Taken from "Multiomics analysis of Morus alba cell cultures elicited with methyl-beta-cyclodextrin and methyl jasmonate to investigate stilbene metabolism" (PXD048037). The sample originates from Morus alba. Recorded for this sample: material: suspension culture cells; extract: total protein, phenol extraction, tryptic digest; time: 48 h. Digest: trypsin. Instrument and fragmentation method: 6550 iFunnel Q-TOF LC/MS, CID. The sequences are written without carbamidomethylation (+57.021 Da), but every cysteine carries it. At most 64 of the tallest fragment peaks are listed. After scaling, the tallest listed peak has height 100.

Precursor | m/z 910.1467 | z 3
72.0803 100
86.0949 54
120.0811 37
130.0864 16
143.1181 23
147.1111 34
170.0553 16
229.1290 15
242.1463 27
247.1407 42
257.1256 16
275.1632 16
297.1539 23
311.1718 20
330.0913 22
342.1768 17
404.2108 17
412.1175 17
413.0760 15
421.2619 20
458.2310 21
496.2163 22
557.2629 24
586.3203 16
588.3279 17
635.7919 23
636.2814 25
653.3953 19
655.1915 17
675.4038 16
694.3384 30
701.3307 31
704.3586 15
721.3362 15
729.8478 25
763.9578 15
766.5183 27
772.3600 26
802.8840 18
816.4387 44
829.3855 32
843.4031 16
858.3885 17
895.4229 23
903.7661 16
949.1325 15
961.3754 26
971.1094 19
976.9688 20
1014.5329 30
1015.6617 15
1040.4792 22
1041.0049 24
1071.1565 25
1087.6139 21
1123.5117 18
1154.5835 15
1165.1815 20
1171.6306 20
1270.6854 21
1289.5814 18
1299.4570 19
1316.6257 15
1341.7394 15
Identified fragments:
72.0803,imm(V)
86.0949,imm(L/I)
120.0811,imm(F)
130.0864,y1-NH3
147.1111,y1
297.1539,AAGP internal
342.1768,VQN internal
404.2108,y3
586.3203,y10²⁺
588.3279,y5
701.3307,b7
772.3600,b8
816.4387,y7
829.3855,b9
1014.5329,y19²⁺
1040.4792,b11
1123.5117,b12-H2O
1154.5835,y10-NH3
1171.6306,y10
1270.6854,y11
1341.7394,y12
Ranked matches: {"LADLGCAAGPNTFVAVQNIIDALEQK": "90%"}
PTMs: only the fixed ones
Precursor mass error: +10.3 ppm
Explained intensity: 41%
Backbone bonds with an ion: 11 of 25
From protein: Putative S-adenosylmethionine-dependent methyltransferase (L484_016217, W9SAB6)
Residues the ladder does not order: L1-A7, P10-N11, T12-V14, Q17-I19, I20-D21, A22-L23, E24-Q25